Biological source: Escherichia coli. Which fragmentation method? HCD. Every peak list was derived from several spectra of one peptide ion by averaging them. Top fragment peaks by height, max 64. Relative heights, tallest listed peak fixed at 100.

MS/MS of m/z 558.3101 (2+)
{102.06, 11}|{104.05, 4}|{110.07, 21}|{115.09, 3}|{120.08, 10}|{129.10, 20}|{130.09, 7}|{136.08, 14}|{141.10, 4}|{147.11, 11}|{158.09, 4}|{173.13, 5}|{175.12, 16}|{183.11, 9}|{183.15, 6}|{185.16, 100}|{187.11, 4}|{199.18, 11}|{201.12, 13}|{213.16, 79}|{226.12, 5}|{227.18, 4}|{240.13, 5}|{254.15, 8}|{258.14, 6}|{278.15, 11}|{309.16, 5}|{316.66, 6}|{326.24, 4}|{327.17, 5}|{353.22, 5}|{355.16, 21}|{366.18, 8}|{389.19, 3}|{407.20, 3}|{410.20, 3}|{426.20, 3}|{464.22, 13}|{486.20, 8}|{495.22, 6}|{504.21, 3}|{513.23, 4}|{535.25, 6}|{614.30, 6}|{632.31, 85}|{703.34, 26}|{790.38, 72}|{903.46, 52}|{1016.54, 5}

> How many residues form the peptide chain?
It contains 11 residues.

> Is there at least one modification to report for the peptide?
No.

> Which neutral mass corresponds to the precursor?
The neutral mass is 1114.606 Da, from (m/z − 1.00728) × 2.

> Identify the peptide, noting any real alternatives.
* VLISAPAGEMK, near certain

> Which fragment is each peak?
147.11,y1
278.15,y2
407.20,y3
464.22,y4
535.25,y5
632.31,y6
316.66,y6(2+)
703.34,y7
790.38,y8
903.46,y9
1016.54,y10
213.16,b2
326.24,b3
129.10,y1-H2O
130.09,y1-NH3
389.19,y3-H2O
614.30,y6-H2O
185.16,a2
173.13,int(IS-CO)
183.11,int(IS-H2O)
199.18,int(LI-CO)
201.12,int(IS)
226.12,int(PAG)
227.18,int(LI)
240.13,int(APA)
327.17,int(SAPA)
355.16,int(PAGE)
486.20,int(PAGEM)
102.06,imm E
104.05,imm M

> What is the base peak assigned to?
Peak at m/z 185.16, assigned a2: the first 2 residues (VL), charge 1+, minus CO.

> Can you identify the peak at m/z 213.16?
The peak at m/z 213.16 belongs to b2, i.e. the first 2 residues (VL), charge 1+.